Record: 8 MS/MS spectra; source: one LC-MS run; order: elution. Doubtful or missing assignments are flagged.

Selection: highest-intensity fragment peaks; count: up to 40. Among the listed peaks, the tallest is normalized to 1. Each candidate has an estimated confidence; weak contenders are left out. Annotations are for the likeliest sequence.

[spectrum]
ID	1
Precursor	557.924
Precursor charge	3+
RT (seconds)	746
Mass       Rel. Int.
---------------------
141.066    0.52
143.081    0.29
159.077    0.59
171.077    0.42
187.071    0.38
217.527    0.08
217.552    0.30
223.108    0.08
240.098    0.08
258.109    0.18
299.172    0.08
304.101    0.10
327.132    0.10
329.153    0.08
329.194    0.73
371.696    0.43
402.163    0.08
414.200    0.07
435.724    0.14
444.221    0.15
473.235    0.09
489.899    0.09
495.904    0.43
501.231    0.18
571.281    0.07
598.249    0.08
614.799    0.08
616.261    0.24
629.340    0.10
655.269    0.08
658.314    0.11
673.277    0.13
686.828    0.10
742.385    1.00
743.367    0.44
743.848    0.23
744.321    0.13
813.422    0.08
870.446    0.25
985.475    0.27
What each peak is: 329.194 = y_3 +GPR | 444.221 = y_4 +D | 629.340 = y_6 +GK | 742.385 = y_7 +P[Oxidation] | 371.696 = y_7++ | 813.422 = y_8 +A | 870.446 = y_9 +G | 435.724 = y_9++ | 985.475 = y_10 +D | 571.281 = y_12++ +GV | 614.799 = y_13++ +S | 658.314 = y_14++ +S | 686.828 = y_15++ +G | 495.904 = y_16+++ +P[Oxidation] | 187.071 = b_2 +GE | 159.077 = a_2 | 143.081 = P[Oxidation]G-CO internal | 171.077 = P[Oxidation]G internal | 240.098 = P[Oxidation]GS-H2O internal | 258.109 = P[Oxidation]GS internal | 299.172 = P[Oxidation]GK internal | 402.163 = P[Oxidation]GSSG internal | 414.200 = P[Oxidation]GKD internal | 501.231 = P[Oxidation]GSSGV internal
Interpretation: GEP[Oxidation]GSSGVDGAP[Oxidation]GKDGPR
ID confidence: 0.90
Mods: oxidation on P3 and oxidation on P12
Chemical formula: C66H106N22O29
Theoretical neutral mass: 1670.7496 Da
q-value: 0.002
Protein's organism: Bos taurus
Neutral mass: 1670.750 Da

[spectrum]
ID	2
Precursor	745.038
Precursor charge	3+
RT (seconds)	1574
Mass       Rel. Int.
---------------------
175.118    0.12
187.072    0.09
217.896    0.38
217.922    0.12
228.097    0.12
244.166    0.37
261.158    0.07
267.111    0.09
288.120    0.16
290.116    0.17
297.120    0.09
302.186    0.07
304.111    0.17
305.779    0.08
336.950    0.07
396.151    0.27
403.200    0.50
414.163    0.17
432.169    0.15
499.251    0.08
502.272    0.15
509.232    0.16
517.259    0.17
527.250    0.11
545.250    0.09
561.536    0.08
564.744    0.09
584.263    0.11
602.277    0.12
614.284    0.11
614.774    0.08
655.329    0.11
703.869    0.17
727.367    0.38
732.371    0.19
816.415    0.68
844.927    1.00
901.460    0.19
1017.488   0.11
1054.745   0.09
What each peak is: 175.118 = y_1 +R | 655.329 = y_13++ | 703.869 = y_14++ +P | 732.371 = y_15++ +G | 816.415 = y_17++ +PA | 844.927 = y_18++ +G | 432.169 = b_5 | 545.250 = b_6 +I | 602.277 = b_7 +G | 901.460 = b_20++ | 228.097 = b_3-H2O | 414.163 = b_5-H2O | 527.250 = b_6-H2O | 584.263 = b_7-H2O | 517.259 = a_6 | 187.072 = GE internal | 288.120 = TGE internal
Interpretation: GSTGEIGPAGPP[Oxidation]GPP[Oxidation]GLRGNP[Oxidation]GSR
ID confidence: 0.30
Other contenders: none of these (prob. 0.70)
Neutral mass: 2232.092 Da

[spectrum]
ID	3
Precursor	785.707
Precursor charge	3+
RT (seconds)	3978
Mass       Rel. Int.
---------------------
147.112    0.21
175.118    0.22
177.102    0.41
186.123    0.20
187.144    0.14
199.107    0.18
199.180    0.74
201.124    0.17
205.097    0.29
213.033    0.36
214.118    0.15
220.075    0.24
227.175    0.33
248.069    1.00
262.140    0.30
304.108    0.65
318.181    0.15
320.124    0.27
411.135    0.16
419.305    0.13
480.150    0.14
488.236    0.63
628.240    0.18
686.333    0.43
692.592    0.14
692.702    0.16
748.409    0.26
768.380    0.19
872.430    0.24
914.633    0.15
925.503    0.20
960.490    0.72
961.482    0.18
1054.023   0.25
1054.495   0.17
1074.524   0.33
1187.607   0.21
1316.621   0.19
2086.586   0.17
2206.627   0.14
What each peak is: 147.112 = y_1 +K | 748.409 = y_6 | 960.490 = y_8 +PD | 1074.524 = y_9 +N | 1187.607 = y_10 +L | 872.430 = y_15++ | 1054.023 = y_18++ +YSL | 248.069 = b_2 +SC[Carbamidomethyl] | 411.135 = b_3 +Y | 480.150 = b_4-H2O | 220.075 = a_2
Interpretation: SC[Carbamidomethyl]YSLADQLELNPDFSRPNK picked at isotope +1
ID confidence: 0.90
Mods: carbamidomethylation on C2
Chemical formula: C101H156N28O35S
Theoretical neutral mass: 2353.1009 Da
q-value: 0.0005
Protein's organism: Bos taurus
Neutral mass: 2354.099 Da (M+1 peak)

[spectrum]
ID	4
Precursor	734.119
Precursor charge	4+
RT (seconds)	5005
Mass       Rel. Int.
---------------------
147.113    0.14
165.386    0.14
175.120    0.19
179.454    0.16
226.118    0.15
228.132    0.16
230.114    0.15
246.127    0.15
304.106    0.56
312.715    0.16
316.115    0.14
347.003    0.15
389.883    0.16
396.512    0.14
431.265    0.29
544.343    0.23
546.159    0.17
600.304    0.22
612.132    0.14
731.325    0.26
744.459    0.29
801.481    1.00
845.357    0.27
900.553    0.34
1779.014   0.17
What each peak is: 147.113 = y_1 +K | 431.265 = y_4 +GNL | 544.343 = y_5 +L | 744.459 = y_7 +SI | 801.481 = y_8 +G | 900.553 = y_9 +V | 600.304 = b_5 | 845.357 = b_14++ | 228.132 = NL internal | 230.114 = TQ internal
Interpretation: RITNDAREDEMEDNLTQVGSILGNLK picked at isotope +2
ID confidence: 0.90
Mods: none
Chemical formula: C120H203N37O46S
Theoretical neutral mass: 2930.4404 Da
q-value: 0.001
Protein's organism: Bos taurus
Neutral mass: 2932.447 Da (M+2 peak)

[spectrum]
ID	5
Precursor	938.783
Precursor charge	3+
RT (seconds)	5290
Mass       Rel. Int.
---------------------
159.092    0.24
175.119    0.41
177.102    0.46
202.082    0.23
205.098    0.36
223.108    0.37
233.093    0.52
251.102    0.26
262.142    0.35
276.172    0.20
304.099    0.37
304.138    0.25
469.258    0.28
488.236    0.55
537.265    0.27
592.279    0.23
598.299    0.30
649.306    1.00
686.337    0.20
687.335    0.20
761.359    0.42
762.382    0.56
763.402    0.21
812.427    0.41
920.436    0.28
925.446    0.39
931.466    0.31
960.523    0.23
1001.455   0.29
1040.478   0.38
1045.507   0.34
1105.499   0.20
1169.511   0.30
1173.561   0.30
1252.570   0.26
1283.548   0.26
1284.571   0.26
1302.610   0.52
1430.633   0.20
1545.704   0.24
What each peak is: 175.119 = y_1 +R | 592.279 = y_5 | 649.306 = y_6 +G | 762.382 = y_7 +I | 925.446 = y_8 +Y | 1040.478 = y_9 +D | 1169.511 = y_10 +E | 1283.548 = y_11 +N | 1430.633 = y_12 +F | 276.172 = b_2 +FK | 812.427 = b_7 | 1105.499 = y_20-H2O++ | 202.082 = GSG internal | 537.265 = PDPNI internal | 159.092 = W immonium
Interpretation: FKPDPNIPPAFSAFNEDYIGSGWSR picked at isotope +2
ID confidence: 0.90
Mods: none
Chemical formula: C131H182N32O38
Theoretical neutral mass: 2811.3293 Da
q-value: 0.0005
Protein's organism: Bos taurus
Neutral mass: 2813.327 Da (M+2 peak)

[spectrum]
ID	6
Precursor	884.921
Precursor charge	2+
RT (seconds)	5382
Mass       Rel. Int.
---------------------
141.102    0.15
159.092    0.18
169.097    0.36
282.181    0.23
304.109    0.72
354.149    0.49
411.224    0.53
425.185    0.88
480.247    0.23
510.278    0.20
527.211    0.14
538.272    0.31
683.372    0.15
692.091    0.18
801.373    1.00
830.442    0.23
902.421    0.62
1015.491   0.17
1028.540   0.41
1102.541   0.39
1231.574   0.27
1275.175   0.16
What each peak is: 801.373 = y_7 | 902.421 = y_8 +T | 1015.491 = y_9 +I | 1102.541 = y_10 +S | 1231.574 = y_11 +E | 354.149 = b_3 +C[Pyro-carbamidomethyl]IP | 425.185 = b_4 +A | 538.272 = b_5 +L | 510.278 = a_5 | 141.102 = PA-CO internal | 169.097 = PA internal | 282.181 = IPA internal | 411.224 = PALE internal | 527.211 = PANED internal
Interpretation: C[Pyro-carbamidomethyl]IPALESITPANEDQK
ID confidence: 0.40
Other contenders: none of these (prob. 0.60)
Neutral mass: 1767.827 Da

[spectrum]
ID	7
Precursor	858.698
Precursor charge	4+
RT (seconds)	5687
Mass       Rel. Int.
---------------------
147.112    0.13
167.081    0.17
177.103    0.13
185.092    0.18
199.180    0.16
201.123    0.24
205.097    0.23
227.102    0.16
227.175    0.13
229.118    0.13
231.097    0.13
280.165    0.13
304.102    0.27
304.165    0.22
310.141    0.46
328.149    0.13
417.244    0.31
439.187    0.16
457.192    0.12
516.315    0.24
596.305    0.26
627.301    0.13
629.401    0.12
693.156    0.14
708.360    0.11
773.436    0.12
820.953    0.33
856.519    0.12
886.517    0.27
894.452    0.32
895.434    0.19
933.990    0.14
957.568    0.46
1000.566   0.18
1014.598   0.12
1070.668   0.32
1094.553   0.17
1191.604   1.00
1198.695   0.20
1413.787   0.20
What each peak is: 147.112 = y_1 +K | 708.360 = y_6 | 1094.553 = y_9 +SLW | 1191.604 = y_10 +P | 596.305 = y_10++ | 895.434 = y_16++ | 773.436 = b_6 | 886.517 = b_7 +L | 1014.598 = b_8 +K | 820.953 = b_14++ | 933.990 = b_16++ +PE | 201.123 = y_2-NH3 | 310.141 = PET-H2O internal | 328.149 = PET internal | 457.192 = PETE internal | 627.301 = PVTEEA internal
Interpretation: RLNIFELKPVTEEAPETEAAPSLWDVEFAK picked at isotope +2
ID confidence: 0.90
Mods: none
Chemical formula: C157H241N37O49
Theoretical neutral mass: 3428.7504 Da
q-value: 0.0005
Protein's organism: Bos taurus
Neutral mass: 3430.763 Da (M+2 peak)

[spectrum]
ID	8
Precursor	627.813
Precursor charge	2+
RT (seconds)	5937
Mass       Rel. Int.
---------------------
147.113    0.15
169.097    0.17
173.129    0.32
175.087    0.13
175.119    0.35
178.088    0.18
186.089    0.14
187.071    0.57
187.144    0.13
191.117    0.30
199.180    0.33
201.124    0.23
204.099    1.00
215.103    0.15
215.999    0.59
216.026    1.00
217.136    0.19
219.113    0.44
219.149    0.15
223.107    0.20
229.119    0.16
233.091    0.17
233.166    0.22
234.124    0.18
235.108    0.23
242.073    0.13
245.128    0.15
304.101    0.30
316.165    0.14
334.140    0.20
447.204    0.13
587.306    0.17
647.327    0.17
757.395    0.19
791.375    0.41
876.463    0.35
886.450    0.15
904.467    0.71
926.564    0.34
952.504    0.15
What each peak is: 204.099 = y_2 +AN | 245.128 = b_2 +FP | 316.165 = b_3 +A | 447.204 = b_4 +M | 647.327 = b_6 +SL | 791.375 = b_8 +SG | 904.467 = b_9 +L | 186.089 = y_2-H2O | 187.071 = y_2-NH3 | 334.140 = y_3-NH3 | 886.450 = b_9-H2O | 217.136 = a_2 | 876.463 = a_9
Interpretation: FPAMSLSGLFAN
ID confidence: 0.99
Mods: none
Chemical formula: C58H87N13O16S
Theoretical neutral mass: 1253.6114 Da
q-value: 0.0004
Neutral mass: 1253.611 Da
Specificity: one end was not made by the enzyme

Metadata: The sample under study is from Bos taurus. Recorded for this sample: material: anterior pituitary; treatment: high plane of nutrition; time: 21 weeks of age. For digestion, trypsin was used. The fragmentation method was HCD, and the measurements were made on Q Exactive HF.